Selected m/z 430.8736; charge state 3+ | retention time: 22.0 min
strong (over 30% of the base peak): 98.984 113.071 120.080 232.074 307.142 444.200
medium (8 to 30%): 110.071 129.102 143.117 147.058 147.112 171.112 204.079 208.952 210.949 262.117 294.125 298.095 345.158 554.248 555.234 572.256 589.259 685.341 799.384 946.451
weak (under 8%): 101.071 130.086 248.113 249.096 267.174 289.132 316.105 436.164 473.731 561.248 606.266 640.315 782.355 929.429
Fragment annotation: nothing assigned
Candidates, best first: unassigned

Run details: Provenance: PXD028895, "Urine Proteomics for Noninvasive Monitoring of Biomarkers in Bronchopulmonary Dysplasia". The sample was sourced from Homo sapiens. Sample details: material: urine; time: within 72 hours of birth; extract: MStern Blotting tryptic digest. The proteins were cleaved with trypsin. Fragment spectra were generated by HCD and measured on Q Exactive.